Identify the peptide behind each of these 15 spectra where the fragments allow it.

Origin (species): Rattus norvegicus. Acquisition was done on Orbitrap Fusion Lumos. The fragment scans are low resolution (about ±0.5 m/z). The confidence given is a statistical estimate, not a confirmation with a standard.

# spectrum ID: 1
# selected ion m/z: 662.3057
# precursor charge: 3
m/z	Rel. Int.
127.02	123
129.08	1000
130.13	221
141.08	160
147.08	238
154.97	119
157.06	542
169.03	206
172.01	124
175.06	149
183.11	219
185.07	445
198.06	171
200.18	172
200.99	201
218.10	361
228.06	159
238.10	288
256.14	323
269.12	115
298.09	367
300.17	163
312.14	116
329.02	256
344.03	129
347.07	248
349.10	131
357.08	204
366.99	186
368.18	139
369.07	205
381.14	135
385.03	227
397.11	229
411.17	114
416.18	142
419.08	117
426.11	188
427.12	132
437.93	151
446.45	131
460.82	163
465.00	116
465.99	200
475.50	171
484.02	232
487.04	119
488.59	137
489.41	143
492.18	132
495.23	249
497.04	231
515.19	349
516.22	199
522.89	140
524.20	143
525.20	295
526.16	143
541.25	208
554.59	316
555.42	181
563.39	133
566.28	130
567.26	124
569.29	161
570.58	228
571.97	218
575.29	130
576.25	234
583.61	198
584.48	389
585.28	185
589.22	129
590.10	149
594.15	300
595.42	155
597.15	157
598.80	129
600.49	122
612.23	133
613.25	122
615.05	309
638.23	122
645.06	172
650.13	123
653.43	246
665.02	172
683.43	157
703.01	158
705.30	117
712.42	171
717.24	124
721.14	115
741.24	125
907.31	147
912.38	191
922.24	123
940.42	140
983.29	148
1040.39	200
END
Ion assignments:
- y1, 147.08
- y2, 218.10
- y3, 347.07
- y5, 515.19
- b2, 185.07
- b3, 256.14
- b4, 385.03
- b6, 612.23
- y1-H2O, 129.08
- b3-H2O, 238.10
- a2, 157.06
- a3, 228.06
- y9-H3PO4 or y17-H2O²⁺, 940.42
Best match: SPAEVKS(ph)PAEVKS(ph)PAEAK
Conf.: high
Also possible: -
Mods: phosphorylation on S7 and phosphorylation on S13; Source protein: Neurofilament heavy polypeptide (Nefh, P16884); Organism: Rattus norvegicus

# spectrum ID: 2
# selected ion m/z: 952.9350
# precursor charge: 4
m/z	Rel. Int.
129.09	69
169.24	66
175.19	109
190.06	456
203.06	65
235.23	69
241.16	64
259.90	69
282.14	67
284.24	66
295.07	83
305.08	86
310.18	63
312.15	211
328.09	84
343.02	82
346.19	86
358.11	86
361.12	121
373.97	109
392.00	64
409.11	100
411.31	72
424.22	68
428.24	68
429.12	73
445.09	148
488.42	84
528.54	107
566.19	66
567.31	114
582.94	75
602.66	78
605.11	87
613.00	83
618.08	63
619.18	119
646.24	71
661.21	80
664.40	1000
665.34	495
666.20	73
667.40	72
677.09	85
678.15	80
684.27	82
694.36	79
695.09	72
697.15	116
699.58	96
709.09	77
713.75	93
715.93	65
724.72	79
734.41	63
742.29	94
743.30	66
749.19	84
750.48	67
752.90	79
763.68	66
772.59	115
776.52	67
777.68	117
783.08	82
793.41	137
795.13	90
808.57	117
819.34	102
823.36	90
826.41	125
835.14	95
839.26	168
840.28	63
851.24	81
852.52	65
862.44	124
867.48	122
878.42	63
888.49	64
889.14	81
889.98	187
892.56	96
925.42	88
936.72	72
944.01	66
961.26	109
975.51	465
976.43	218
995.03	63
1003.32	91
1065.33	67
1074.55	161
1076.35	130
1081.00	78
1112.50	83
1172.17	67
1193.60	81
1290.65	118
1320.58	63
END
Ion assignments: none
Best match: unidentified

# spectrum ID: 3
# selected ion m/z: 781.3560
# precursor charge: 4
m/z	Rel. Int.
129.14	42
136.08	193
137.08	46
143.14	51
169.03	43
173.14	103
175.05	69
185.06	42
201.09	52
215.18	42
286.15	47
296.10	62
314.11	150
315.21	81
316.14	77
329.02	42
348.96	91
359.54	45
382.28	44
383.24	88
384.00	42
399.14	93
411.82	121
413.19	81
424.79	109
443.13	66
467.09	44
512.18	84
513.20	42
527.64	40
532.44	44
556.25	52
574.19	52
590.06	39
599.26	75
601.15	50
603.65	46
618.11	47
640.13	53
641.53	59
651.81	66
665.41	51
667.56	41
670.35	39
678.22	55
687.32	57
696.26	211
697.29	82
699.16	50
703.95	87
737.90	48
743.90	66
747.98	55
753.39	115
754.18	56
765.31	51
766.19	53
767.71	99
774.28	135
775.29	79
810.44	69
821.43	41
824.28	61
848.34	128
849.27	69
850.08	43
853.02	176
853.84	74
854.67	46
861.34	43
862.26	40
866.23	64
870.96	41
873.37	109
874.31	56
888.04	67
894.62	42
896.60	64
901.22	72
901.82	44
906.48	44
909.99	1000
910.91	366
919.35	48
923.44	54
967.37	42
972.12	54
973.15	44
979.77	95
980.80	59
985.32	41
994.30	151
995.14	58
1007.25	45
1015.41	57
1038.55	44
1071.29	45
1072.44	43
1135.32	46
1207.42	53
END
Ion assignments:
- y1, 175.05
- y3, 399.14
- y4, 512.18
- y6, 696.26
- y6²⁺, 348.96
- y11, 1207.42
- b2, 173.14
- b7, 670.35
- b15²⁺, 767.71
- b17²⁺, 853.02
- b18²⁺, 909.99
- b20²⁺, 994.30
- y7-H3PO4, 765.31
- y7-H3PO4²⁺, 383.24
- y9-H3PO4, 967.37
- y10-H3PO4, 1038.55
- b8-H2O, 753.39
- y6 isotope, 697.29
Best match: ATVVVEATEPEPSGS(ph)IGNPAATTS(ph)PSLSHR
Conf.: low
Also possible: ATVVVEATEPEPS(ph)GSIGNPAATTS(ph)PSLSHR - very low; ATVVVEAT(ph)EPEPSGSIGNPAATTS(ph)PSLSHR - very low
Source protein: Microtubule-associated protein 1B (Map1b, P15205); Position in protein: 2-31; Organism: Rattus norvegicus

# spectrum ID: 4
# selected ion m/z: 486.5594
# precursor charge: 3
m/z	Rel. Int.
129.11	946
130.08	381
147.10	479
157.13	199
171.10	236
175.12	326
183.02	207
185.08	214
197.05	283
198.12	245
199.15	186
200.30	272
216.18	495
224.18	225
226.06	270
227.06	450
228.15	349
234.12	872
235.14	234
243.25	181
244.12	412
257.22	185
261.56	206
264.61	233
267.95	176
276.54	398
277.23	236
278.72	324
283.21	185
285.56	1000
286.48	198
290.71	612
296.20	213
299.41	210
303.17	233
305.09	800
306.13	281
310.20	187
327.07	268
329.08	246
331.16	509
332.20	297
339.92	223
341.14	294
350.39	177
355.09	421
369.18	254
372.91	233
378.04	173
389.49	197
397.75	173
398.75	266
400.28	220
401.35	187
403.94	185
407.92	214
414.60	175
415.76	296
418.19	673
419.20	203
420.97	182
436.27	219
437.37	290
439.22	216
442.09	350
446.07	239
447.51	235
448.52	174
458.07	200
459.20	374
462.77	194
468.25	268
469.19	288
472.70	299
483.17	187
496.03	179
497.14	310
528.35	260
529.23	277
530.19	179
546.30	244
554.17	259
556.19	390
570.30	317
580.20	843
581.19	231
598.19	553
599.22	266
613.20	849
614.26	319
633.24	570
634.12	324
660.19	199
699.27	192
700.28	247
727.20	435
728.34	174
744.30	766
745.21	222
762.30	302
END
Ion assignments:
- y1, 147.10
- y2, 234.12
- y3, 305.09
- y4, 418.19
- y5, 546.30
- y6, 633.24
- y7, 762.30
- b2, 244.12
- b3, 331.16
- b11²⁺, 613.20
- y1-H2O, 129.11
- b2-H2O, 226.06
- a2, 216.18
- a3, 303.17
- b10-H3PO4²⁺ or y5-H2O, 528.35
- y4 isotope, 419.20
Best match: SRSPS(ph)TESQLASK
Conf.: low
Also possible: SRSPST(ph)ESQLASK - very low; SRSPSTES(ph)QLASK - very low; SRS(ph)PSTESQLASK - very low
Source protein: Beta-adducin (Add2, Q05764); Position in protein: 528-540; Organism: Rattus norvegicus

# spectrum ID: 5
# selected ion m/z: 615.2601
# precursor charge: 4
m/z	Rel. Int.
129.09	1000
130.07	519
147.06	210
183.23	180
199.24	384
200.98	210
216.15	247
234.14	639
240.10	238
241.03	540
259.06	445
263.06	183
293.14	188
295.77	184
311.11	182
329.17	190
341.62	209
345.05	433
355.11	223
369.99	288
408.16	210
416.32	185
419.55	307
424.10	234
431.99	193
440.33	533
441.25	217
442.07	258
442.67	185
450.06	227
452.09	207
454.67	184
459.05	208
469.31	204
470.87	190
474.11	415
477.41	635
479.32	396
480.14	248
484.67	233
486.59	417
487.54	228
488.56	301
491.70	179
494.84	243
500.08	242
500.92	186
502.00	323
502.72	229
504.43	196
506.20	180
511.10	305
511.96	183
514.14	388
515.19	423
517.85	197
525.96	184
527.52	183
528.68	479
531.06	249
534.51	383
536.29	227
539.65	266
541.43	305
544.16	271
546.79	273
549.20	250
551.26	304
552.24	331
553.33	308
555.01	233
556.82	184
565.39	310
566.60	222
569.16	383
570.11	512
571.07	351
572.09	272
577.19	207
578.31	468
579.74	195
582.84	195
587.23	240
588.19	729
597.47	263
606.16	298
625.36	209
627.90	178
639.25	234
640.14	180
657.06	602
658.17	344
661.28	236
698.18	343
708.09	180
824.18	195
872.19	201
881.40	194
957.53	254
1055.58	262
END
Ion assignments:
- y1, 147.06
- y2, 234.14
- y9, 1055.58
- y16²⁺, 872.19
- b3, 329.17
- b5, 587.23
- y1-H2O, 129.09
- y2-H2O, 216.15
- y9-H3PO4, 957.53
- b2-H2O, 240.10
- b3-H2O, 311.11
- y5 or b11²⁺, 588.19
Best match: EKAEEEGGSEEEVGDKS(ph)PQESK
Conf.: fairly high
Also possible: EKAEEEGGSEEEVGDKSPQES(ph)K - very low
Mods: phosphorylation on S17; Source protein: Neurofilament medium polypeptide (Nefm, P12839); Position in protein: 705-726; Organism: Rattus norvegicus

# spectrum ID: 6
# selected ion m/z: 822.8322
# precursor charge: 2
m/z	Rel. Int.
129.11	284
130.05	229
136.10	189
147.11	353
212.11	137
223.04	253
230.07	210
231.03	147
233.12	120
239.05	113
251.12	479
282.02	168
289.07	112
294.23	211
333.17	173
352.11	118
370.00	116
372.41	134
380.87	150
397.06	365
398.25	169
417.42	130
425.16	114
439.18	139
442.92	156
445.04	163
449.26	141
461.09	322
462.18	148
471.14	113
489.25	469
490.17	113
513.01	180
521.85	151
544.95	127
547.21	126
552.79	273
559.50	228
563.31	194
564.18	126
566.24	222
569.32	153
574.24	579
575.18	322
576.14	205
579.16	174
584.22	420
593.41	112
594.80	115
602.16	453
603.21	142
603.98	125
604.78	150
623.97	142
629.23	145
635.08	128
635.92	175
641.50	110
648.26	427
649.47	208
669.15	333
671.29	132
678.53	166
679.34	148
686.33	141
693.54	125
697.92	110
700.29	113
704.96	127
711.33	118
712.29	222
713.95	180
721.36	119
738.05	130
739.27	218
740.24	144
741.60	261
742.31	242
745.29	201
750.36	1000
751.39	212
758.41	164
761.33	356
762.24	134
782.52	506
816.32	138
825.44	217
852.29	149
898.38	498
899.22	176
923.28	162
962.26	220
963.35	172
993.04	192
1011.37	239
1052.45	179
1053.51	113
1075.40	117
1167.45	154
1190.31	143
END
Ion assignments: none
Best match: unidentified

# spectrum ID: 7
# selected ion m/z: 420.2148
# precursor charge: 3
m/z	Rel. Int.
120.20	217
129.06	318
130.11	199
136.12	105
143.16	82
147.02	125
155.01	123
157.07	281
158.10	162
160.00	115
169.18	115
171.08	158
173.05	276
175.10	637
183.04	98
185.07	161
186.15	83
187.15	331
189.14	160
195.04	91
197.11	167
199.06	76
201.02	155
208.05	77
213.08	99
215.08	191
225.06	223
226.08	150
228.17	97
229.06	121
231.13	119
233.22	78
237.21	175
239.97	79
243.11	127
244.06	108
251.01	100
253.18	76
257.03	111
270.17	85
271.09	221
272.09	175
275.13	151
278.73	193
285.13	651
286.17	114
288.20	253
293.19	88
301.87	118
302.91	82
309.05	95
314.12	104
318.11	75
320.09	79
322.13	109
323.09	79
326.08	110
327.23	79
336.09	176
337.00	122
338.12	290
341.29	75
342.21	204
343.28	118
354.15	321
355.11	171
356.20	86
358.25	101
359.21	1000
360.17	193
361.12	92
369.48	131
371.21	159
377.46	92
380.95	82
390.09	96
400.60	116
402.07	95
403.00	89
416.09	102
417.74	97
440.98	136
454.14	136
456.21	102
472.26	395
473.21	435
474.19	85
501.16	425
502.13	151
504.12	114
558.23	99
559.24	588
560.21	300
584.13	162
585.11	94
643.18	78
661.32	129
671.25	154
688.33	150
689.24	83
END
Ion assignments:
- y1, 175.10
- y2, 288.20
- y3, 359.21
- y4, 472.26
- y5, 559.24
- b2, 285.13
- y1-H2O, 157.07
- y2-H2O, 270.17
- y3-H2O, 341.29
- b3-H3PO4, 354.15
- b4-H3PO4, 501.16
- a1, 129.06
- y3 isotope, 360.17
- b4-H3PO4 isotope, 502.13
Best match: RQS(ph)FTSLALR
Conf.: low
Also possible: RQSFT(ph)SLALR - low
Source protein: Ankyrin-3 (Ank3, O70511); Position in protein: 1456-1465; Organism: Rattus norvegicus

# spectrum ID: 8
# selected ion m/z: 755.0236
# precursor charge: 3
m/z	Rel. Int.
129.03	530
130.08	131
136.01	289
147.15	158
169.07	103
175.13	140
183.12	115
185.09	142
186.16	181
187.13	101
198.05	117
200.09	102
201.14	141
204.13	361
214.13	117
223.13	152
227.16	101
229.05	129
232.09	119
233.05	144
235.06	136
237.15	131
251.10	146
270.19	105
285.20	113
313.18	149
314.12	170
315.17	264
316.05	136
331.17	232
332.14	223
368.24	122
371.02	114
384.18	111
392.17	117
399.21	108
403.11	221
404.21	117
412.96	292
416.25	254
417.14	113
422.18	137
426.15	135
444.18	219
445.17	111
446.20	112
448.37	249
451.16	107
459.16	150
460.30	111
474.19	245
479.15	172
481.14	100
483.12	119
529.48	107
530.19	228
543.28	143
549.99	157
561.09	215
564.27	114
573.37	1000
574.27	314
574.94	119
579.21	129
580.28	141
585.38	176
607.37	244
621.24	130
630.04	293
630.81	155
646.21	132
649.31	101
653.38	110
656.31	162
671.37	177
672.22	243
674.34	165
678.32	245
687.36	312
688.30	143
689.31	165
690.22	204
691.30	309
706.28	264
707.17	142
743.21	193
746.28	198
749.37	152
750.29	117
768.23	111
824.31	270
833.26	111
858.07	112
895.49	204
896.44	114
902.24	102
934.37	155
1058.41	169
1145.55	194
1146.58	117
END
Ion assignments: none
Best match: no peptide assigned

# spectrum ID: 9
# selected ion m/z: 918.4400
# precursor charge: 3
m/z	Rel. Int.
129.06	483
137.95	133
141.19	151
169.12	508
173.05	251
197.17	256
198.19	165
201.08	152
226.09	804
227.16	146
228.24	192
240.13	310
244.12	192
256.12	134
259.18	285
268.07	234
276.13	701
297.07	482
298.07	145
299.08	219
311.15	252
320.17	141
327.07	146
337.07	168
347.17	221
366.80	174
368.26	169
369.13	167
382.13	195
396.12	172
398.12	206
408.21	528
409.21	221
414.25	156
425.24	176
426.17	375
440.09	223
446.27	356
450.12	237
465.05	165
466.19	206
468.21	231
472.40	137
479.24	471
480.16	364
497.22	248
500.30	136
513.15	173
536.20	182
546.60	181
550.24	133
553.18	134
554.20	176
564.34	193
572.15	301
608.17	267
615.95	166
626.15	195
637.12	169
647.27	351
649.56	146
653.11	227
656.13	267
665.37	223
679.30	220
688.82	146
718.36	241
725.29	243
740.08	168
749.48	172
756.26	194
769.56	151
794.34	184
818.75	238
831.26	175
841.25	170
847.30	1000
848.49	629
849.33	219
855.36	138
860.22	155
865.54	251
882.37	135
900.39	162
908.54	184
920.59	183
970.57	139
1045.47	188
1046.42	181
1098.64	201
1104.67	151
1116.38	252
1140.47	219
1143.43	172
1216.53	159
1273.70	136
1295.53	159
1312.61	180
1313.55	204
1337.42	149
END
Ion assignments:
- y2, 276.13
- y4, 446.27
- y10, 1143.43
- y12, 1313.55
- b2, 169.12
- b3, 240.13
- b5, 408.21
- b6, 479.24
- b8, 647.27
- b9, 718.36
- b10, 847.30
- y10-H3PO4, 1045.47
- y12-H2O, 1295.53
- y13-H3PO4, 1312.61
- y10²⁺ or b13²⁺, 572.15
- b10 isotope, 848.49
Best match: APAPAAPAAEPQAEAPVASSEQS(ph)VAVKE
Conf.: medium
Also possible: APAPAAPAAEPQAEAPVASS(ph)EQSVAVKE - very low; APAPAAPAAEPQAEAPVAS(ph)SEQSVAVKE - very low
Source protein: Brain acid soluble protein 1 (Basp1, Q05175); Position in protein: 193-220; Organism: Rattus norvegicus

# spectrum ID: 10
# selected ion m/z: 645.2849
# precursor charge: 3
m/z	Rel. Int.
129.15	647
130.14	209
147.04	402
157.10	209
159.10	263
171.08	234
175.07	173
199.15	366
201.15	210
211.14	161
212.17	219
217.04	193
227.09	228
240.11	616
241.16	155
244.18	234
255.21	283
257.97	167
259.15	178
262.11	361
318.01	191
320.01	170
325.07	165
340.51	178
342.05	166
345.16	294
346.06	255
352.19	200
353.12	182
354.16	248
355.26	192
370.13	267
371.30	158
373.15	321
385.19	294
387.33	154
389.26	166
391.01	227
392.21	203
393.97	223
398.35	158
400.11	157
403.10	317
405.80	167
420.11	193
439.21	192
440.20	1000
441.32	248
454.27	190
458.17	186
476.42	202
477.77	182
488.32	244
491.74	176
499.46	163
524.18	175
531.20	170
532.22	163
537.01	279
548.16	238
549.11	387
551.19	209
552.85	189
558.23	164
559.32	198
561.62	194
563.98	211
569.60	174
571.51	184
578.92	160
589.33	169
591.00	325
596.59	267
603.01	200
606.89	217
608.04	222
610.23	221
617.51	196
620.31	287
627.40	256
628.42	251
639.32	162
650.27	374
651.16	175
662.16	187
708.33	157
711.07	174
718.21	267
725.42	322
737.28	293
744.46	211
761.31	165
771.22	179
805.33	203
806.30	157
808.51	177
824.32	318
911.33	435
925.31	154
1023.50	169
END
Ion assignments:
- y1, 147.04
- y2, 262.11
- y5, 549.11
- y6, 650.27
- y7, 737.28
- y8, 824.32
- y9, 911.33
- b2, 244.18
- b9, 1023.50
- y1-H2O, 129.15
- y3-H2O, 373.15
- y5-H2O, 531.20
- b2-NH3, 227.09
- b4-H3PO4, 440.20
- b7-H3PO4, 725.42
- b7-H2O, 805.33
- b4-H3PO4 isotope, 441.32
- y6 isotope, 651.16
Best match: SRLT(ph)PTSAESSSTGTEDK
Conf.: very low
Also possible: SRLTPTS(ph)AESSSTGTEDK - very low; SRLTPT(ph)SAESSSTGTEDK - very low
Source protein: Sequestosome-1 (Sqstm1, O08623); Position in protein: 263-280; Organism: Rattus norvegicus

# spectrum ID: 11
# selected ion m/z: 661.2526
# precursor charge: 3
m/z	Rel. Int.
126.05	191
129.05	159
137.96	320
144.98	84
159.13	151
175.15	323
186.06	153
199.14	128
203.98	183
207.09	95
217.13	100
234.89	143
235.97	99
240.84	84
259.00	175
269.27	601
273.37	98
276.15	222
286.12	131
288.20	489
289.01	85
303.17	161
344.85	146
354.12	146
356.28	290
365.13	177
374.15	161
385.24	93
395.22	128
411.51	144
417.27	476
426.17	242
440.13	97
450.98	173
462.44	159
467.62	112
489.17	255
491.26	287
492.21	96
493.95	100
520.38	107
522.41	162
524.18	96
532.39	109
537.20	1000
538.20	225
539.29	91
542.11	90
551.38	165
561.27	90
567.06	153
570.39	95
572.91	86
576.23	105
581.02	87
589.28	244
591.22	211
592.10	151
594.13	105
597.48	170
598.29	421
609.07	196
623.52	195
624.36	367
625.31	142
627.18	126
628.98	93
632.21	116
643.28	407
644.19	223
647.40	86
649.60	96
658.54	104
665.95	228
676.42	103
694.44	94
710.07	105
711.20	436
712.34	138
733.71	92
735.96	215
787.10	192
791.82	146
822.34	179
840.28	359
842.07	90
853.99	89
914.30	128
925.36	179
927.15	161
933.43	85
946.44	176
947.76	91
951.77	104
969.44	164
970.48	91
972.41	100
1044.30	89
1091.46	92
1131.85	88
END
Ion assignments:
- y1, 175.15
- y2, 303.17
- y3, 440.13
- y4, 537.20
- y4²⁺, 269.27
- y5, 624.36
- y6, 711.20
- y7, 840.28
- y8, 969.44
- y10²⁺, 598.29
- b6, 787.10
- b9-H3PO4, 1044.30
- y4 isotope, 538.20
- y5 isotope, 625.31
- y6 isotope, 712.34
- y8 isotope, 970.48
Best match: VS(ph)EHSS(ph)PEEESSPHQR
Conf.: medium
Also possible: VS(ph)EHS(ph)SPEEESSPHQR - very low; VSEHS(ph)S(ph)PEEESSPHQR - very low
Source protein: Protein phosphatase 1 regulatory subunit 1B (Ppp1r1b, Q6J4I0); Position in protein: 41-56; Organism: Rattus norvegicus

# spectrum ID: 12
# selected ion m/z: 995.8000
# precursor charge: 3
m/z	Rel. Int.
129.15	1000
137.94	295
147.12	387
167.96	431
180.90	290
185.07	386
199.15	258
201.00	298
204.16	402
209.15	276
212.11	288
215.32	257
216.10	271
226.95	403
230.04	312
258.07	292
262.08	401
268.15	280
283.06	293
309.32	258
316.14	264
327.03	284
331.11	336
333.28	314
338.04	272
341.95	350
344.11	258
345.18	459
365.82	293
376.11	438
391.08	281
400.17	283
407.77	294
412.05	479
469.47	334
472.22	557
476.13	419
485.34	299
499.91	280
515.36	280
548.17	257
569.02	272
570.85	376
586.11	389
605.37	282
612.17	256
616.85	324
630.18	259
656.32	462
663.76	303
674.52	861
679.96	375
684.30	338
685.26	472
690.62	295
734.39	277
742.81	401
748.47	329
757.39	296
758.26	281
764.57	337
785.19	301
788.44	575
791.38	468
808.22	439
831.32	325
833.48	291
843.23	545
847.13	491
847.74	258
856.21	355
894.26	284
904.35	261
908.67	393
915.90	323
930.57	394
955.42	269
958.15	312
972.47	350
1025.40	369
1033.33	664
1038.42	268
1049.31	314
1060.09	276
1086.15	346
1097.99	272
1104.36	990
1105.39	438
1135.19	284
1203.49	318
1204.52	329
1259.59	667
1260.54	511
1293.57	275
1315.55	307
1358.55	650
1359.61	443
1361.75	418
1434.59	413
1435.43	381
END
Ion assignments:
- y1, 147.12
- y2, 262.08
- y4, 476.13
- y5, 605.37
- y7, 847.13
- y8, 904.35
- y9, 1033.33
- y10, 1104.36
- y11, 1203.49
- y13, 1434.59
- b2, 230.04
- b6²⁺, 338.04
- b7, 788.44
- b9, 972.47
- y3-NH3, 344.11
- b2-H2O, 212.11
- b9-NH3, 955.42
- y10 isotope, 1105.39
- y13 isotope, 1435.43
Best match: KTFPTVNPST(ph)GEVICQVAEGNKEDVDK
Conf.: fairly high
Also possible: KTFPTVNPS(ph)TGEVICQVAEGNKEDVDK - very low
Mods: phosphorylation on T10; Source protein: Aldehyde dehydrogenase, mitochondrial (Aldh2, P11884); Position in protein: 54-80; Organism: Rattus norvegicus

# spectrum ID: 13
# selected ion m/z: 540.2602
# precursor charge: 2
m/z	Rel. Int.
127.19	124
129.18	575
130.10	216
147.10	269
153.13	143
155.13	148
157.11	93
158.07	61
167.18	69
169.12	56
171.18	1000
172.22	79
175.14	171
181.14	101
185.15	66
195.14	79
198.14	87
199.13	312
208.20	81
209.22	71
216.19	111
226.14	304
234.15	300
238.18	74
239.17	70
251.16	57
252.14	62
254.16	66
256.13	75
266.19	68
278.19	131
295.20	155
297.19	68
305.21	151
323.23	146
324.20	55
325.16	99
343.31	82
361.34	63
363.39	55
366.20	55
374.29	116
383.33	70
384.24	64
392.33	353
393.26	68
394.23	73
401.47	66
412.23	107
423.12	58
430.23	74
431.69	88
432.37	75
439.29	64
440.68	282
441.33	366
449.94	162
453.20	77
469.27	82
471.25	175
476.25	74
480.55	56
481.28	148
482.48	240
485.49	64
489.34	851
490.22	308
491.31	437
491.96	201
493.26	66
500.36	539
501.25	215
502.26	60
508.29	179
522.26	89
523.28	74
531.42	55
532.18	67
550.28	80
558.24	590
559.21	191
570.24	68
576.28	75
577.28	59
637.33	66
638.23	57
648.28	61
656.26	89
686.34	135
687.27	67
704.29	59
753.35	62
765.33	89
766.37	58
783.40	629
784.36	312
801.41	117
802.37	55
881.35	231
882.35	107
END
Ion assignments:
- y1, 147.10
- y2, 234.15
- y3, 305.21
- y5, 489.34
- y6, 656.26
- y7, 784.36
- y8, 881.35
- y8²⁺, 441.33
- b2, 199.13
- y1-H2O, 129.18
- y2-H2O, 216.19
- y5-H2O, 471.25
- y6-H3PO4, 558.24
- y7-H3PO4, 686.34
- y8-H3PO4, 783.40
- b2-H2O, 181.14
- b3-H2O, 278.19
- b5-H3PO4, 493.26
- a2, 171.18
- y4 or y8-H3PO4²⁺, 392.33
- p-H3PO4²⁺, 491.31
- y5 isotope, 490.22
- y6-H3PO4 isotope, 559.21
- y7-H3PO4 isotope, 687.27
- y8 isotope, 882.35
Best match: TPPKS(ph)PSASK
Conf.: medium
Also possible: TPPKSPS(ph)ASK - very low
Source protein: Microtubule-associated protein tau (Mapt, P19332); Position in protein: 542-551; Organism: Rattus norvegicus

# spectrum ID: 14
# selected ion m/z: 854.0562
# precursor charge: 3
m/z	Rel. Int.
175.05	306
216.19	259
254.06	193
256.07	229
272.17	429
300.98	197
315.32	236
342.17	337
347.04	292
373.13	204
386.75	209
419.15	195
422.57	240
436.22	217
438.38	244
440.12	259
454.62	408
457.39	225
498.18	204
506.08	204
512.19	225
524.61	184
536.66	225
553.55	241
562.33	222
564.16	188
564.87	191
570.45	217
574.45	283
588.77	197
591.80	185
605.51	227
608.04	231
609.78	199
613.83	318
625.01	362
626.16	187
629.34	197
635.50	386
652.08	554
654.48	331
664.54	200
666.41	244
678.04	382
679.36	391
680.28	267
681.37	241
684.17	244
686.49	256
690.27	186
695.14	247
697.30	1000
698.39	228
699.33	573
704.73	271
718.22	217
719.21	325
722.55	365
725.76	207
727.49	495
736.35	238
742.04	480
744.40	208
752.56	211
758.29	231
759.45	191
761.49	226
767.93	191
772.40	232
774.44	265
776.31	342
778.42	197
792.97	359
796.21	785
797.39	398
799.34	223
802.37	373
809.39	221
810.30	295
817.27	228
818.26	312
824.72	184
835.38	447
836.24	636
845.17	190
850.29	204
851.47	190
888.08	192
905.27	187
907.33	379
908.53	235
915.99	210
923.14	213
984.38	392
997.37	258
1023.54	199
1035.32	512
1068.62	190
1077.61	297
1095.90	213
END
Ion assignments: none
Best match: not identified

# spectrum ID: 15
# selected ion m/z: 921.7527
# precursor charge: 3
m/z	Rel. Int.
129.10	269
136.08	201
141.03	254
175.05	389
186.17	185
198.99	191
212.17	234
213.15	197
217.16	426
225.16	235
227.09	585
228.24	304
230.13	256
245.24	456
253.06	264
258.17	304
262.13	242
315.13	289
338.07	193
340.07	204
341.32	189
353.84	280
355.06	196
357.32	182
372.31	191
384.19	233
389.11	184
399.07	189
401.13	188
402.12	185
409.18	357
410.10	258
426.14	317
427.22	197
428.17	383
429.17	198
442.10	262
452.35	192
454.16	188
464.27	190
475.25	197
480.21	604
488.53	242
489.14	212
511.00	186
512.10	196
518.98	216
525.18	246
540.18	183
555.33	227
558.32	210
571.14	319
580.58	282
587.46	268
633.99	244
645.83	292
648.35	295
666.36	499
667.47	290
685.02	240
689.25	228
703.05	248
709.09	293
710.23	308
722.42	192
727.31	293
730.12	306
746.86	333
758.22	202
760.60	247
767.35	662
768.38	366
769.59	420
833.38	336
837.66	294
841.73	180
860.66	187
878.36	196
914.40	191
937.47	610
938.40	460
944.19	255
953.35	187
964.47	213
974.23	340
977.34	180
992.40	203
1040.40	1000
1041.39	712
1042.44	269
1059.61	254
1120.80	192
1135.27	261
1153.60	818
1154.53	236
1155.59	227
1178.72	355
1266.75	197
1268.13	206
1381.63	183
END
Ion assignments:
- y1, 175.05
- y2, 262.13
- y3, 409.18
- y4, 480.21
- y6, 666.36
- y7, 767.35
- y7²⁺, 384.19
- y9, 937.47
- y10, 1040.40
- y11, 1153.60
- y12, 1266.75
- y12²⁺, 633.99
- b3, 315.13
- b8, 964.47
- y6-H2O, 648.35
- b4-H2O, 426.14
- b5-NH3, 540.18
- immonium Y, 136.08
- y7 isotope, 768.38
- y9 isotope, 938.40
- y10 isotope, 1041.39
- y11 isotope, 1154.53
Best match: ADQELLMYS(ph)HDNIICGITSVAFSR
Conf.: medium
Also possible: ADQELLMY(ph)SHDNIICGITSVAFSR - very low
Source protein: Guanine nucleotide-binding protein G(I)/G(S)/G(T) subunit beta-2 (Gnb2, P54313); Position in protein: 257-280; Organism: Rattus norvegicus